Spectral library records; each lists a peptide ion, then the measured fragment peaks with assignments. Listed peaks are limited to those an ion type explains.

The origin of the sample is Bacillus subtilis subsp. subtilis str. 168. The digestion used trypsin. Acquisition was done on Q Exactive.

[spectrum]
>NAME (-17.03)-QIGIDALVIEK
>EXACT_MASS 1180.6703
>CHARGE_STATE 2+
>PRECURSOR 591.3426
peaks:
143.118[100] IG-CO internal, 787.457[81] y7, 367.234[38] a4, 389.239[38] y3, 300.156[29] IDA internal, 399.224[28] IGID internal, 197.129[20] a2, 672.430[19] y6, 488.309[19] y4, 129.102[19] y1-H2O
147.113[19] y1, 276.156[19] y2, 258.145[16] y2-H2O, 171.113[15] IG internal, 286.140[15] GID internal, 510.258[14] b5, 581.292[13] b6, 395.229[12] b4, 225.124[12] b2, 601.392[10] y5
130.087[10] y1-NH3, 213.159[7] LV internal, 229.118[6] ID internal, 282.144[5] b3, 284.197[4] IGI internal, 215.138[4] IE-CO internal, 185.164[4] LV-CO internal, 185.129[3] AL internal, 371.229[3] y3-H2O, 254.149[3] a3
187.071[3] DA internal, 357.176[3] GIDA internal, 102.056[3] imm. E, 413.240[3] IDAL internal, 201.124[2] ID-CO internal, 159.077[2] DA-CO internal, 243.133[2] IE internal, 397.283[2] ALVI internal, 769.438[1] y7-H2O
Match confidence: 0.99